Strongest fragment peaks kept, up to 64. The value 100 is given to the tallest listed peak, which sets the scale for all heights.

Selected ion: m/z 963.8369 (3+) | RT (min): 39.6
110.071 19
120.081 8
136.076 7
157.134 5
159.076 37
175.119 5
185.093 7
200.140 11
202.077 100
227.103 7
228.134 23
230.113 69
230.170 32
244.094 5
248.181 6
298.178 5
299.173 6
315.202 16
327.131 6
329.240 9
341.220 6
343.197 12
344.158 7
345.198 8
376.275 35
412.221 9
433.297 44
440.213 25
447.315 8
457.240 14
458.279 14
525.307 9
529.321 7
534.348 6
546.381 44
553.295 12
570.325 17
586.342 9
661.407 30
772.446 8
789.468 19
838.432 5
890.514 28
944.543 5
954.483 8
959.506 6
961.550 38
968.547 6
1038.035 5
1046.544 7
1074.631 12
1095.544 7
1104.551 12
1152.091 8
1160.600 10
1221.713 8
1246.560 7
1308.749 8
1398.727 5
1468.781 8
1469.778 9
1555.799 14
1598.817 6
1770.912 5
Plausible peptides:
  TGAINIIDLANTHSC[Carbamidomethyl]SFIATQDLGK[TMT6plex] [confident, 99%]
Formula: C122[13C]4H206N33[15N]O41S | Error: -0.6 ppm | Cleavages seen: 17 of 24 | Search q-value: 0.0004
Peaks accounted for: 230.113 -> b3 | 546.381 -> y3 | 433.297 -> y2 | 961.550 -> y7 | 159.076 -> b2 | 376.275 -> y1 | 230.170 -> cleaved tag | 661.407 -> y4 | 890.514 -> y6 | 440.213 -> b5-NH3 | 228.134 -> internal-IN | 110.071 -> immonium H | 789.468 -> y5 | 570.325 -> b6 | 315.202 -> a4 | 1555.799 -> y12 | 457.240 -> b5 | 343.197 -> b4 | 553.295 -> b6-NH3 | 1074.631 -> y8 | 200.140 -> internal-IN-CO | 1160.600 -> y19++ | 1221.713 -> y9 | 120.081 -> immonium F | 772.446 -> y5-NH3 | 954.483 -> y15++ | 1046.544 -> y17++ | 1095.544 -> y18-NH3++ | 299.173 -> internal-AIN | 341.220 -> internal-INI | 244.094 -> internal-QD

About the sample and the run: In terms of species, the sample is from Chryseobacterium sp. P567. The sample: strain: WX1; material: cells; time: 24 h; medium: doxycycline degradation medium. Protein digestion was performed with trypsin. Acquisition: HCD on Orbitrap Exploris 480.